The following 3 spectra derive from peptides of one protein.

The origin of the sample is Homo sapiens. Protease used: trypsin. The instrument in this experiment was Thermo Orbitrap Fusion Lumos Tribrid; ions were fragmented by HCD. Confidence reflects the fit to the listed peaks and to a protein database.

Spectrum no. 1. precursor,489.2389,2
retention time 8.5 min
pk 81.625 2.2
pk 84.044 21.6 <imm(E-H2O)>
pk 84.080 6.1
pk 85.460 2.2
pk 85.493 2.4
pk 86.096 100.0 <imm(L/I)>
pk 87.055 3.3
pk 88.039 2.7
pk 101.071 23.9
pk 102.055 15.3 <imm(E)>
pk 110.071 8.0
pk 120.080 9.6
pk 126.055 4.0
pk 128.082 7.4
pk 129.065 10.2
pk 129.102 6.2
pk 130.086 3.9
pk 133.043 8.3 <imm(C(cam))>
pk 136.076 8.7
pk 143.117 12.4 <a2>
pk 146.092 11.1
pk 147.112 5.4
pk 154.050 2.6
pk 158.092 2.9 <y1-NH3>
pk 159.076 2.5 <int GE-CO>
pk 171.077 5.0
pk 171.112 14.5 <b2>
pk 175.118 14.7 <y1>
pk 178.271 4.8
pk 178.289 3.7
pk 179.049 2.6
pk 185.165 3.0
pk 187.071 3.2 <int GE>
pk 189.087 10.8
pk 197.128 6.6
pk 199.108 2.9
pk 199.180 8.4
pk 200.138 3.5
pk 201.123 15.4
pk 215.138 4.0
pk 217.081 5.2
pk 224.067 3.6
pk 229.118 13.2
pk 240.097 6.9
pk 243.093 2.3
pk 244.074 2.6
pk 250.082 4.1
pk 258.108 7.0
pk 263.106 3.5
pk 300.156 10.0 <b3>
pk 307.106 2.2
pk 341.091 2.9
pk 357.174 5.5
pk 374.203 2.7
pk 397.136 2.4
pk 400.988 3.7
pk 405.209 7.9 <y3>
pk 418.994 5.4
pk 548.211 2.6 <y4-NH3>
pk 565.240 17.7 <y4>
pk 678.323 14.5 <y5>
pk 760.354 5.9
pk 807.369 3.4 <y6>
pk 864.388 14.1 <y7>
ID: LGELC(+57.02)TER 0.99

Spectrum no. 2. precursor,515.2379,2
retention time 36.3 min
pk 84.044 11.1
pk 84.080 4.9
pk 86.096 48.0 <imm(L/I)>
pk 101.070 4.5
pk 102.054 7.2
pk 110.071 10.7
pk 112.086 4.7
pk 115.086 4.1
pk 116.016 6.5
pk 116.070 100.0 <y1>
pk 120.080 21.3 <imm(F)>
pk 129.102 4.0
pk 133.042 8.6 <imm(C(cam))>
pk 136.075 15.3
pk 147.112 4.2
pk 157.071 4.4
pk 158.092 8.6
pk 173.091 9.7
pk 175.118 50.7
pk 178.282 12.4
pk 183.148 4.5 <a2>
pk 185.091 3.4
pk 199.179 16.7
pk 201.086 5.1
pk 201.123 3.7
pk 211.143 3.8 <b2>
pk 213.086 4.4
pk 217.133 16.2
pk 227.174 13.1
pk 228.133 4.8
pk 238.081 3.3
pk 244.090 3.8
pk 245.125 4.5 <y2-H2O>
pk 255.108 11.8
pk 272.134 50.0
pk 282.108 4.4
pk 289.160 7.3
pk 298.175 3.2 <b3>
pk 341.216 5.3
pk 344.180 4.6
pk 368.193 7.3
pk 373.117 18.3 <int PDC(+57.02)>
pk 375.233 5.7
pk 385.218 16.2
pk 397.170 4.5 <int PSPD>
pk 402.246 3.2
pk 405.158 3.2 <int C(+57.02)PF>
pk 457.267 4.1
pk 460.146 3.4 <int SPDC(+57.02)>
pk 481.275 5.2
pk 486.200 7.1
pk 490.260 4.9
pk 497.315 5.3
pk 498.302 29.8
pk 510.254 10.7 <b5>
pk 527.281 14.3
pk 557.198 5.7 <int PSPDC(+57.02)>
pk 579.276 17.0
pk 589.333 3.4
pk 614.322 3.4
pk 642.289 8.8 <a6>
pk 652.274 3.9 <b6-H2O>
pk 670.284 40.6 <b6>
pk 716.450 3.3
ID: LPSPDC(+57.02)PFP 0.95

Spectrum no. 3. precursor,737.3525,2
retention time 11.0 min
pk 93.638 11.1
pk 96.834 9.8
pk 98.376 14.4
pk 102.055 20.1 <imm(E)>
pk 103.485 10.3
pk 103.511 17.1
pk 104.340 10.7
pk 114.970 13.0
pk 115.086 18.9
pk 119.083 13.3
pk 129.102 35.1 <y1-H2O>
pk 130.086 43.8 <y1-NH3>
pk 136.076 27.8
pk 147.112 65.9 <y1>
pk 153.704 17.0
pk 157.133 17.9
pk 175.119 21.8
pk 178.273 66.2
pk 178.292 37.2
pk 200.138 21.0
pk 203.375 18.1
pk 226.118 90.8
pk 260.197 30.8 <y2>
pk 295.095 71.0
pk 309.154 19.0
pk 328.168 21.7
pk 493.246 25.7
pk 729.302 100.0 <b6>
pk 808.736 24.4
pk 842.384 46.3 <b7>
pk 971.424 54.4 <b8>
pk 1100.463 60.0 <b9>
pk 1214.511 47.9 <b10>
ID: RPC(+57.02)EADLEENIK 0.99

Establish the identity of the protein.
CCN family member 2 (CCN2, P29279).

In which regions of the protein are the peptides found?
LGELCTER (64-71), LPSPDCPFP (143-151), RPCEADLEENIK (240-251).

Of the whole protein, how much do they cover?
They account for 29 of the protein's 349 residues (8%).